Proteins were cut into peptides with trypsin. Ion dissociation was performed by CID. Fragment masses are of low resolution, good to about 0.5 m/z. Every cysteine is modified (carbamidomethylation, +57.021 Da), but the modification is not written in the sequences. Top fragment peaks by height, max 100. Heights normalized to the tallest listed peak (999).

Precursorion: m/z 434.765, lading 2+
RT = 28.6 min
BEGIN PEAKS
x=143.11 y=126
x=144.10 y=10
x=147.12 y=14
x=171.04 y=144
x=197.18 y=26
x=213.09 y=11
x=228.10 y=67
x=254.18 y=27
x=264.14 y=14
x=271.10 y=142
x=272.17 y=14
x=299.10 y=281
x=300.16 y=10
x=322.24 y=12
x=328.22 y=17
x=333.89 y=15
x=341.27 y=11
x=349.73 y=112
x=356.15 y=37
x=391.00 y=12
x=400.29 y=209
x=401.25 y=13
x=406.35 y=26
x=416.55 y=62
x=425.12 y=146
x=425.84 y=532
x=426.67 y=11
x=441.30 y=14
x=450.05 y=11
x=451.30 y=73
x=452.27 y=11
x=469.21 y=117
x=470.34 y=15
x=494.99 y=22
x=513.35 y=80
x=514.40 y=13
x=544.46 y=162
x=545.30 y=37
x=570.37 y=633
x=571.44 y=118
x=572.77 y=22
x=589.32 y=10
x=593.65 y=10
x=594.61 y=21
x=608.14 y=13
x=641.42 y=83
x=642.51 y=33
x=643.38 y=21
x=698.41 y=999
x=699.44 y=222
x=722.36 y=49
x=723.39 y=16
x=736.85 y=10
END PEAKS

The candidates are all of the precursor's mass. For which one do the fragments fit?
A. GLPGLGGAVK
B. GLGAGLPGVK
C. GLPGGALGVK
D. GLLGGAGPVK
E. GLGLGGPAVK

Answer: B

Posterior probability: 99%
Peak identities:
143.11: a2
171.04: b2
271.10: a4
299.10: b4
349.73: y8²⁺
356.15: b5
400.29: y4
401.25: y4 iso1
406.35: y9²⁺
425.84: precursor-H2O²⁺
451.30: b6-H2O
452.27: b6-H2O iso1
469.21: b6
470.34: b6 iso1
513.35: y5
514.40: y5 iso1
570.37: y6
571.44: y6 iso1
641.42: y7
642.51: y7 iso1
698.41: y8
699.44: y8 iso1
722.36: b9
723.39: b9 iso1